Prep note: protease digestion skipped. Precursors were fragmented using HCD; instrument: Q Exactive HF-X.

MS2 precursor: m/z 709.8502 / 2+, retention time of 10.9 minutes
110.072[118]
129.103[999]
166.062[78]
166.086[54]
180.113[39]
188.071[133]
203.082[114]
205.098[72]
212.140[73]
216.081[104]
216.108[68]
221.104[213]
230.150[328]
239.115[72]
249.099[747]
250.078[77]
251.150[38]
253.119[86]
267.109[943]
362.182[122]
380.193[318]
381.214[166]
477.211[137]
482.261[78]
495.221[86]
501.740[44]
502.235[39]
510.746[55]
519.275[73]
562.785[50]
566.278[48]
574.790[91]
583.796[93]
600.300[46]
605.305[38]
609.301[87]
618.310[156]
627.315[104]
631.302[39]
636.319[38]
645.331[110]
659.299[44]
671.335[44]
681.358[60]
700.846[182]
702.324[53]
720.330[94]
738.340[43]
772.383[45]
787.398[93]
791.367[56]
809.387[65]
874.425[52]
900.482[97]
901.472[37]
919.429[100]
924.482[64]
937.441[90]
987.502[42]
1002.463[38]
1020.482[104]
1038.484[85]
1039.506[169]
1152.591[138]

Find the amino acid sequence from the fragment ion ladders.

Neutral mass 1417.686 Da (precursor m/z 709.8502, 2+).

Reading from the C-terminal end, the y series starts at water plus a proton (19.018):
y1 166.086: +147.068 = F
y2 253.119: +87.033 = S
y3 381.214: +128.095 = K
y4 482.261: +101.047 = T
y6 681.358: +199.097 = tentatively A + Q, order unknown
y8 924.482: +243.124 = tentatively D + K, or R + S, order unknown
y9 1039.506: +115.024 = D
y10 1152.591: +113.085 = L/I
Delta mass, final y ion to intact peptide (MH+): 266.10 = tentatively E + H, order unknown

b ions in order from the N-terminus, measured from a proton (1.007):
b2 267.109: +266.102 = tentatively E + H, order unknown
b3 380.193: +113.084 = L/I
b4 495.221: +115.028 = D
b6 738.340: +243.119 = tentatively D + K, or G + W, or R + S, order unknown
b7 809.387: +71.047 = A
b8 937.441: +128.054 = Q
b9 1038.484: +101.043 = T
Remaining mass between the last b ion and MH+ - H2O: 362.20 = a gap (residues unknown)

That gives {266.102}LD{243.119}AQTKSF; these steps do not settle the rest. L = Leu or Ile.

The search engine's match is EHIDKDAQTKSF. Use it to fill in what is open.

266.102: EH, 266.102 by calculation
243.119: KD, 243.122 by calculation
Total: 1417.684 Da calculated, 1417.686 Da from the precursor.

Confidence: very strong
Peak identities:
166.086  y1
253.119  y2
381.214  y3
482.261  y4
681.358  y6
924.482  y8
1039.506  y9
1152.591  y10
645.331  y11++
267.109  b2
380.193  b3
495.221  b4
738.340  b6
809.387  b7
937.441  b8
1038.484  b9
583.796  b10++
627.315  b11++
636.319  y11-H2O++
249.099  b2-H2O
362.182  b3-H2O
477.211  b4-H2O
605.305  b5-H2O
720.330  b6-H2O
791.367  b7-H2O
919.429  b8-H2O
1020.482  b9-H2O
510.746  b9-H2O++
574.790  b10-H2O++
618.310  b11-H2O++
239.115  a2
700.846  parent-H2O++
212.140  int(TK-H2O)
230.150  int(TK)
251.150  int(HI)
110.072  imm. H